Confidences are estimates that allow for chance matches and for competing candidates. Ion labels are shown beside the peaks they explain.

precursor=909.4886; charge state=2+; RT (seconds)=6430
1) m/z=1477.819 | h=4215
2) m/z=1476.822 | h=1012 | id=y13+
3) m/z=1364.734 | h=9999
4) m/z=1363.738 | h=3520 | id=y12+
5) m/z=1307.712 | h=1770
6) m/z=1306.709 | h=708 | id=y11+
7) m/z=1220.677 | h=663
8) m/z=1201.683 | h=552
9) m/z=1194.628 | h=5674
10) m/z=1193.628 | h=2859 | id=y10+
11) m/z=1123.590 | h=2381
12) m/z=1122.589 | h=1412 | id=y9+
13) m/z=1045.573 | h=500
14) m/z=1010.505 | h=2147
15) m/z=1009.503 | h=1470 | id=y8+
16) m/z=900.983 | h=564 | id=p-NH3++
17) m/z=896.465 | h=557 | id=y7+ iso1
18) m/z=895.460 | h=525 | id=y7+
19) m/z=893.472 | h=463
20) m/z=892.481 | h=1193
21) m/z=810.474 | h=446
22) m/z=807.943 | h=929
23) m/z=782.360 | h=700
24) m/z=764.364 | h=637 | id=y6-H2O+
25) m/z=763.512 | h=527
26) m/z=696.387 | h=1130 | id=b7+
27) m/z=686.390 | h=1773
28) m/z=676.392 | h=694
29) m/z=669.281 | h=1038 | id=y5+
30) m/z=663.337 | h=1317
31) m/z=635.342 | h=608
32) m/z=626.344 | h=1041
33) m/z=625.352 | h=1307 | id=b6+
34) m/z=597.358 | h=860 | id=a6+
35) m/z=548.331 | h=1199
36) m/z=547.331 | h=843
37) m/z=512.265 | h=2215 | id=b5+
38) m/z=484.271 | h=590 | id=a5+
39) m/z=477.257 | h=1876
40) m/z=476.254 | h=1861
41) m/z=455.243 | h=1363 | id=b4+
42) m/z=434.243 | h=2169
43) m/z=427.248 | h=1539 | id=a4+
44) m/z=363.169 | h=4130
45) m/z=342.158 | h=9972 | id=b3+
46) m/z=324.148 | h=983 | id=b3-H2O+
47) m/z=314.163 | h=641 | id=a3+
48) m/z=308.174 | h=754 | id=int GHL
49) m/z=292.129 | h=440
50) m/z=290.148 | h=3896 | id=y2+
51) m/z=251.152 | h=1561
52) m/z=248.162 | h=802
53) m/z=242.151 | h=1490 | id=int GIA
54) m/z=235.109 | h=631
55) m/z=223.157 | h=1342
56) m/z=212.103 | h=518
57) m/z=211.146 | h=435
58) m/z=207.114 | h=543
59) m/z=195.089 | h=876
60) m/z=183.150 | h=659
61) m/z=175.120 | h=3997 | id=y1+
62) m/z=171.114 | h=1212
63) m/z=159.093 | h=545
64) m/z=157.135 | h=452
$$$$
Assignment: FGHLGIAINLITYDDR (prob. 0.99)
Mods: none
Formula: C83H128N22O24
Theoretical neutral mass: 1816.9472 Da
Error: +8.5 ppm
Share of listed intensity explained: 43%
Bonds covered: 10 of 15
Source protein: RNA helicase (A0A8R2LZM7)
Position in protein: 388-403
Residues whose order the peaks leave open: F1-H3, T12-D14

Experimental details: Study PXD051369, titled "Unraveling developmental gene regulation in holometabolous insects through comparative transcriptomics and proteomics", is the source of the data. This sample is of Bombyx mori origin. Proteolysis: trypsin. Fragmentation: HCD; instrument: Orbitrap Exploris 480.